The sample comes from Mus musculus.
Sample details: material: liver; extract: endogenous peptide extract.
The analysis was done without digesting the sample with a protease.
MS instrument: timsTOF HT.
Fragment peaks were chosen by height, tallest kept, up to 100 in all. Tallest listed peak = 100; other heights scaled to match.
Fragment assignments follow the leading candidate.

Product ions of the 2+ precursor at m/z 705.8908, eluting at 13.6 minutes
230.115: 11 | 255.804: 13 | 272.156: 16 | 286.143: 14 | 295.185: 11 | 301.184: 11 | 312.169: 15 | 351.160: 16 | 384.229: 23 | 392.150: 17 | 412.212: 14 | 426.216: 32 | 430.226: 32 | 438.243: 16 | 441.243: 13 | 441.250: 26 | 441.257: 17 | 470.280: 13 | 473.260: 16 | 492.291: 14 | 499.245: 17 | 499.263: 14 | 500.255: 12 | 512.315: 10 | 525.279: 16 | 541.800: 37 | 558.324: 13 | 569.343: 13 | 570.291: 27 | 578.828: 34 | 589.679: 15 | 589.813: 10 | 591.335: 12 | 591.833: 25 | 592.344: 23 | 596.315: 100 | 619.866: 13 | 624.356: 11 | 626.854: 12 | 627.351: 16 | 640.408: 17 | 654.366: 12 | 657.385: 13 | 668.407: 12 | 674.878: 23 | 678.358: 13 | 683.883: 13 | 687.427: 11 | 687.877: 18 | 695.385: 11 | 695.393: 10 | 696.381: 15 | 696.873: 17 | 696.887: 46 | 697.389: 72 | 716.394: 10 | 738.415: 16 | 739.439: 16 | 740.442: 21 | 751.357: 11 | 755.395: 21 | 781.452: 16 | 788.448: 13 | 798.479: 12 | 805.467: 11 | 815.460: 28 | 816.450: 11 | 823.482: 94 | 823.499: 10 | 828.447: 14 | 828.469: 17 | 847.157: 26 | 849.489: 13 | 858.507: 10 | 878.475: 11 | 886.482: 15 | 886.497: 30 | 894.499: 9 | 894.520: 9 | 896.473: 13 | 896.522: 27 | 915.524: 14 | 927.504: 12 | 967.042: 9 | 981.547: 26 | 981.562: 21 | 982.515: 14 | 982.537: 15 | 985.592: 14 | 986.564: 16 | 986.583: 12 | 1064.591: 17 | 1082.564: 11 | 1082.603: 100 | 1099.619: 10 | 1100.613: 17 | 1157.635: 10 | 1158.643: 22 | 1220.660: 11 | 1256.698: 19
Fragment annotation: [(312.17, "y3 +GVH"), (426.22, "y4 +N"), (525.28, "y5 +V"), (596.32, "y6 +A"), (695.39, "y7 +V"), (823.48, "y8 +K"), (894.52, "y9 +A"), (981.55, "y10 +S"), (1082.60, "y11 +T"), (541.80, "y11^2"), (591.34, "y12^2 +V"), (626.85, "y13^2 +A"), (230.12, "b3 +GTA"), (430.23, "b5 +VT"), (716.39, "b8 +SAK"), (815.46, "b9 +V"), (886.50, "b10 +A"), (1099.62, "b12 +VN"), (578.83, "b13^2 +G"), (678.36, "y7-NH3"), (1064.59, "y11-H2O"), (412.21, "b5-H2O"), (499.25, "b6-H2O"), (570.29, "b7-H2O"), (858.51, "a10"), (696.89, "precursor-H2O^2"), (697.39, "precursor-NH3^2"), (627.35, "y13^2 isotope")]
ID: GTAVTSAKVAVNGVH [confident, 99%]
Modifications: none | Elemental formula: C60H103N19O20 | Monoisotopic mass: 1409.7627 Da | Precursor mass error: +3.1 ppm | Bonds covered: 12 of 14 | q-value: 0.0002 | Organism: Mus musculus | Neutral mass: 1409.767 Da